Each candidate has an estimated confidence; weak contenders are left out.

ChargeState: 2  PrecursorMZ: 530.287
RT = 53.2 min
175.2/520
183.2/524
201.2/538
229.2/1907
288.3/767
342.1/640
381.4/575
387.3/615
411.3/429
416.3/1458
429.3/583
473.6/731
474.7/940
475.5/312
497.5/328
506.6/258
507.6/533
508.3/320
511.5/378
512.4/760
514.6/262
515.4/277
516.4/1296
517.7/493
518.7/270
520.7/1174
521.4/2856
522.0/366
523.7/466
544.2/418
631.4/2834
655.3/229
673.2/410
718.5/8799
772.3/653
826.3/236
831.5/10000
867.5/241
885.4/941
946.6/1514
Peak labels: 175.2 (y1), 201.2 (a2), 229.2 (b2), 288.3 (y2), 342.1 (b3), 387.3 (y3), 411.3 (b4-H2O), 416.3 (y7++), 429.3 (b4), 516.4 (y4), 521.4 (parent-H2O++), 544.2 (b5), 631.4 (y5), 655.3 (b6-H2O), 673.2 (b6), 718.5 (y6), 831.5 (y7), 867.5 (b8-H2O), 885.4 (b8), 946.6 (y8)
Leading candidate: IDISDEVLR
Confidence in the match: 99%
Mods: none
Formula: C45H78N12O17
Bonds covered: 8 of 8
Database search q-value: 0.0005
Precursor neutral mass: 1058.559 Da
Order taken from the database: none

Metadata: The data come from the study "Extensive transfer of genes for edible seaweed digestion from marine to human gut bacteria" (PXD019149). Sample from Bacteroides thetaiotaomicron. Sample details: strain: 3731. The proteins underwent trypsin digestion. Run on LTQ Orbitrap Classic, fragmented with CID. Fragment tolerance: 0.5 m/z.